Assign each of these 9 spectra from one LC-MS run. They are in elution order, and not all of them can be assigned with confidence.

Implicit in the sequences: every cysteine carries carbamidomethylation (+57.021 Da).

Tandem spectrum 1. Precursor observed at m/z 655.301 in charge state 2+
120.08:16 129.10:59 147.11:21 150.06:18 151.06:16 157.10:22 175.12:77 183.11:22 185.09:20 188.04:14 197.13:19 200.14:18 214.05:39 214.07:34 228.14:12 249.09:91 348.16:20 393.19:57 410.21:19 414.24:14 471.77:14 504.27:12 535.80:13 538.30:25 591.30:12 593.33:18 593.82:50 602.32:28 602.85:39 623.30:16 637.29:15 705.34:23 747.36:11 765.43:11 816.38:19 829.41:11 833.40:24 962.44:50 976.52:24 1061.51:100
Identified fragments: 129.10 (y1-H2O); 147.11 (y1); 185.09 (b2-CH4SO); 249.09 (b2); 348.16 (b3); 504.27 (y4); 591.30 (y5); 705.34 (y6); 816.38 (y7-NH3); 833.40 (y7); 962.44 (y8); 1061.51 (y9)
Best candidate: TM(+15.99)VEQNSDELK - near certain, 99%
Molecular formula: C52H88N14O23S | Protein match: Apolipoprotein Ea (apoea, Q503V2)

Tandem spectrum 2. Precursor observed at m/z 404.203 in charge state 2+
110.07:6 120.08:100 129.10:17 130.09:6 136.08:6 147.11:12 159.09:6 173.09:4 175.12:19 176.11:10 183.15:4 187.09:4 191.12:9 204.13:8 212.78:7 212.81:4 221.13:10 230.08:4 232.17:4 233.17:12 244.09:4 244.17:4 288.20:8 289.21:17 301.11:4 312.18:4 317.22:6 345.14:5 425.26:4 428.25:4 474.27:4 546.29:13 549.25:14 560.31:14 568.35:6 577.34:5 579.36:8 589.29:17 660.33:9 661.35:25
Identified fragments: 120.08 (imm(F)); 175.12 (y1); 191.12 (a2); 244.09 (ADG internal); 288.20 (y2); 474.27 (y4); 589.29 (y5); 660.33 (y6)
Best candidate: FADGELR - near certain, 99%
Molecular formula: C35H54N10O12 | Protein match: C-type mannose receptor 2 isoform X1 (LOC100537272, A0AC58IBQ2)

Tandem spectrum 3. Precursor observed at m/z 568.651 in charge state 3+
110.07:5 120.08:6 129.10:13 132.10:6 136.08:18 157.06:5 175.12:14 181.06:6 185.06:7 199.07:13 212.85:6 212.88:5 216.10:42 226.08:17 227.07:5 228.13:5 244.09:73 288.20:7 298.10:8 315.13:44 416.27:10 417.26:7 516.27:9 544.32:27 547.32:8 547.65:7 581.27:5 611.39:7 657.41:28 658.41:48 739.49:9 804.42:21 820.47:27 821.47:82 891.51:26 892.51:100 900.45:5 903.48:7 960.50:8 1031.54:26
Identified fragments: 175.12 (y1); 581.27 (y5); 611.39 (b5); 739.49 (b6)
Best candidate: IRDLLKPGMVTGM(+15.99)TR - likely, 80% or IRDLLKPGM(+15.99)VTGMTR - long shot, 10%
Protein match: Leukocyte elastase inhibitor isoform X1 (serpinb1, A0AC58I2K6)
Probably co-isolated: NEAYLQQLR, 2+, precursor 567.80. Ions: 244.09 (b2); 288.20 (y2); 315.13 (b3); 544.32 (y4); 657.41 (y5); 820.47 (y6); 891.51 (y7)

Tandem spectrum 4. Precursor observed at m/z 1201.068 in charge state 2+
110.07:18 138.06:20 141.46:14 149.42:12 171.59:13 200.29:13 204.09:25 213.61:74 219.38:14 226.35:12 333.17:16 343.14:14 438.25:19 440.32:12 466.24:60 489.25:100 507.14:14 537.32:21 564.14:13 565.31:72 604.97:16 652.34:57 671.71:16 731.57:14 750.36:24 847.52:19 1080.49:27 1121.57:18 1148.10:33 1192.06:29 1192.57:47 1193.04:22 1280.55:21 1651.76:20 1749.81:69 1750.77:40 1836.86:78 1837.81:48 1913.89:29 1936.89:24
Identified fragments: 110.07 (imm(H)); 343.14 (PGGM internal); 438.25 (a4); 466.24 (b4); 489.25 (y5); 537.32 (a5); 565.31 (b5); 652.34 (b6); 750.36 (y7); 1080.49 (y10); 1121.57 (b10); 1192.06 (precursor-H2O²⁺); 1192.57 (precursor-NH3²⁺); 1280.55 (y12); 1651.76 (b15); 1749.81 (y16); 1836.86 (y17)
Best candidate: INTHVSPVCLAETNDNFPGGMK - very likely, 90%
Molecular formula: C102H161N29O34S2

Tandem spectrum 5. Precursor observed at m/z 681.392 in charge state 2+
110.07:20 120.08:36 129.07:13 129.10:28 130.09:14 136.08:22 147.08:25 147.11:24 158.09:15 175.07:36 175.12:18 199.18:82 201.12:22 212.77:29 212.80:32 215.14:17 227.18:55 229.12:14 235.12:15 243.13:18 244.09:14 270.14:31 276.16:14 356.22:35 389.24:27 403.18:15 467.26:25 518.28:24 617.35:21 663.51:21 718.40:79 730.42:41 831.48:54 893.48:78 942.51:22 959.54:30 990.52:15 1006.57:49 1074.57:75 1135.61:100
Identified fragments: 136.08 (imm(Y)); 158.09 (y1-NH3); 175.12 (y1); 199.18 (a2); 215.14 (LT internal); 227.18 (b2); 243.13 (IE internal); 276.16 (y2); 356.22 (b3); 389.24 (y3); 730.42 (y6); 893.48 (y7); 1006.57 (y8); 1135.61 (y9)
Best candidate: IIELYNQVLTR - near certain, 99%
Molecular formula: C62H104N16O18 | Protein match: Plakophilin-3a isoform X1 (pkp3a, A0AC58IUL9)

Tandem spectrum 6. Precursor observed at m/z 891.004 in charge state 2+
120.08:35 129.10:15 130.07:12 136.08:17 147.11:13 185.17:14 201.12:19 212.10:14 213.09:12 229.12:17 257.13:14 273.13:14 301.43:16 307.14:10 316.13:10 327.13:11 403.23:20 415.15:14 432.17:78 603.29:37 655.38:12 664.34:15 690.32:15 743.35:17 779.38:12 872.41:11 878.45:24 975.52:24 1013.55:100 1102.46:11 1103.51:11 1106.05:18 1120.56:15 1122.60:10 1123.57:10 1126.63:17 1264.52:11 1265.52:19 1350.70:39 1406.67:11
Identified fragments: 129.10 (y1-H2O); 147.11 (y1); 307.14 (y2); 603.29 (y5); 655.38 (b6); 690.32 (y6); 1013.55 (y9); 1126.63 (y10)
Best candidate: ILQQTALPLLSPAQCK - very likely, 90%
Molecular formula: C79H137N21O23S | Protein match: chymotrypsin (ctrl, Q66HW9)

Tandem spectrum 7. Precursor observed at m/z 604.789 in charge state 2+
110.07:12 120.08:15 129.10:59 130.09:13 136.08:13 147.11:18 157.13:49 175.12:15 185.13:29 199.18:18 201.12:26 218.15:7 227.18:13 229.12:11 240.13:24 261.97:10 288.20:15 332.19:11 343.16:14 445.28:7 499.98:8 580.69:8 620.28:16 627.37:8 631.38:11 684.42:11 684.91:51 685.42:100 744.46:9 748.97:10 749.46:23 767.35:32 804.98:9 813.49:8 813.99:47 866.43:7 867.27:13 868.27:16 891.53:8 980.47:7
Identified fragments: 120.08 (imm(F)); 175.12 (y1); 201.12 (a2); 229.12 (b2); 343.16 (b3); 620.28 (y5); 767.35 (y6); 980.47 (y8)
Best candidate: DLNVFGDSWR - near certain, 99%
Molecular formula: C54H77N15O17 | Protein match: Zonadhesin, like isoform X1 (zanl, A0AC58FX22)

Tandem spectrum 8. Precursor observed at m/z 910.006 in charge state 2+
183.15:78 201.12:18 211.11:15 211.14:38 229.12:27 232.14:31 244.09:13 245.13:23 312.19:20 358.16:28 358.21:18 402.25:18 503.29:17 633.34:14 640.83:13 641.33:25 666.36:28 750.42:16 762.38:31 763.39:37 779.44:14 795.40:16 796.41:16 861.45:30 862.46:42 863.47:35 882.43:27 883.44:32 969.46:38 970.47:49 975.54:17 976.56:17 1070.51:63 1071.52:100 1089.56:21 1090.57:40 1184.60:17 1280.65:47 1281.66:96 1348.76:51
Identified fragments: 201.12 (a2); 211.11 (b2-H2O); 229.12 (b2); 358.16 (b3); 666.36 (y14-NH3²⁺); 750.42 (y8); 1348.76 (y14)
Best candidate: EVELPGAFILGAGAISFK - toss-up, 60%

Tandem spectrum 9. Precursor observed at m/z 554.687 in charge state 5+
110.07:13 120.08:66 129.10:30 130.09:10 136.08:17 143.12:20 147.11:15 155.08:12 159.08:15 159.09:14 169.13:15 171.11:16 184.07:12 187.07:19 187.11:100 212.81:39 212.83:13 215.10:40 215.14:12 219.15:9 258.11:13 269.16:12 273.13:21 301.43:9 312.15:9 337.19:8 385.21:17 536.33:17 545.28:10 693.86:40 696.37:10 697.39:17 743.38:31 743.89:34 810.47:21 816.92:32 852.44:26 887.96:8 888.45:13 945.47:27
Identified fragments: 110.07 (imm(H)); 120.08 (imm(F)); 129.10 (y1-H2O); 130.09 (y1-NH3); 143.12 (LG-CO internal); 147.11 (y1); 155.08 (GP internal); 159.08 (EG-CO internal); 171.11 (LG internal); 187.07 (EG internal); 187.11 (a2); 215.10 (b2); 258.11 (DAA internal); 312.15 (PVD internal); 385.21 (b4); 693.86 (y11²⁺); 743.38 (y12²⁺); 743.89 (y12²⁺ isotope); 816.92 (y13²⁺); 852.44 (y14²⁺); 887.96 (y15²⁺); 888.45 (y15²⁺ isotope); 945.47 (y16²⁺)
Best candidate: DVLGIEGPVDAAFVCEDHHVVHIIK - very likely, 90%
Molecular formula: C124H193N33O37S | Protein match: Hemopexin (hpx, Q6PHG2)

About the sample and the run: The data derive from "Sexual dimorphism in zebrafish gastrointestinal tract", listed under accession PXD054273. The sample was obtained from Danio rerio. GI tract homogenized in 1% SDS with sonication; proteins run ~2 cm into 12% SDS-PAGE, in-gel reduction, alkylation and trypsin digestion; peptides extracted with formic acid/acetonitrile; label-free LC-MS/MS on Q Exactive HF. Conditions of this sample: material: gastrointestinal tract. The protease here was trypsin. The measurements used Q Exactive HF as the mass spectrometer and HCD for fragmentation.